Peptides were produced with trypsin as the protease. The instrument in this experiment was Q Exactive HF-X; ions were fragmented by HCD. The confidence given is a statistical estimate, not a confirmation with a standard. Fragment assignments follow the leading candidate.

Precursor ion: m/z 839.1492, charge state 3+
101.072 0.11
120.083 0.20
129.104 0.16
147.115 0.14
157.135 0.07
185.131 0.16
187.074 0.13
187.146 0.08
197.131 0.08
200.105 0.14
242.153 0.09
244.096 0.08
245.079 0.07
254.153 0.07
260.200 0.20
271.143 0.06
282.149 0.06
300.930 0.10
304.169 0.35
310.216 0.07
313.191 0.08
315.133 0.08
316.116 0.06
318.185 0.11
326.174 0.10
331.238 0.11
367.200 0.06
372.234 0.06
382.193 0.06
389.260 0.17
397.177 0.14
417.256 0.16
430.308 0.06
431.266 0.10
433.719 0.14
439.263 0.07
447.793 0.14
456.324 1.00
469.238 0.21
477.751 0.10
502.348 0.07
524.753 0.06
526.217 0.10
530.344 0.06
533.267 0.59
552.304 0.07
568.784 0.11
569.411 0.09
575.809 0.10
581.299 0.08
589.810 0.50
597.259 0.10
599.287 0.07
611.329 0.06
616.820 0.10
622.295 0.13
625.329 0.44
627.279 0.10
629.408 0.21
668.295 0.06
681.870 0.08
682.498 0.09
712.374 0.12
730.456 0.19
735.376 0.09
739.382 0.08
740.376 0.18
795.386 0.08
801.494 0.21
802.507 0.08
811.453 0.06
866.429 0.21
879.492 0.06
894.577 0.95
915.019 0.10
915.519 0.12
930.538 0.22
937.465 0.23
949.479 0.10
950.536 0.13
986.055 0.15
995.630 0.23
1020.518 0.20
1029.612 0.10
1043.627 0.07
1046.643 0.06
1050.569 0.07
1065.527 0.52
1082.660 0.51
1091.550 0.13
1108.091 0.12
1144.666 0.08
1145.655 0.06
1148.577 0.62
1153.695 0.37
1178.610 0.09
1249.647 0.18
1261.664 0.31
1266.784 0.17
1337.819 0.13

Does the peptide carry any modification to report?
No, none to report.

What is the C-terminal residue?
The residue is lysine (K).

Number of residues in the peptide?
The peptide has 24 residues.

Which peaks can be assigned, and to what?
147.115 [y1], 260.200 [y2], 456.324 [y4], 569.411 [y5], 682.498 [y6], 894.577 [y8], 447.793 [y8++], 995.630 [y9], 1082.660 [y10], 1153.695 [y11], 1266.784 [y12], 1337.819 [y13], 382.193 [b3], 552.304 [b5], 795.386 [b7], 866.429 [b8], 433.719 [b8++], 937.465 [b9], 469.238 [b9++], 1065.527 [b10], 533.267 [b10++], 1178.610 [b11], 589.810 [b11++], 1249.647 [b12], 625.329 [b12++], 681.870 [b13++], 129.104 [y1-H2O], 524.753 [b10-NH3++], 581.299 [b11-NH3++], 616.820 [b12-NH3++], 157.135 [internal IA-CO], 185.131 [internal IA], 197.131 [internal PV], 200.105 [internal AQ], 242.153 [internal QI], 244.096 [internal NE], 271.143 [internal AAQ], 310.216 [internal LPV], 313.191 [internal AQI], 315.133 [internal NEA], 326.174 [internal PDL], 439.263 [internal PDLL], 101.072 [immonium Q]

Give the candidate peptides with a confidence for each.
LMHAVNEAAQIALASTPDLLPVLK
Confidence in the match: 0.99
Looks chimeric with: EGLDEAAANELKETLEATGAAVALK (3+), giving 187.074 [b2], 331.238 [y3], 430.308 [y4], 629.408 [y7], 730.456 [y8], 801.494 [y9], 930.538 [y10], 1043.627 [y11], 1144.666 [y12]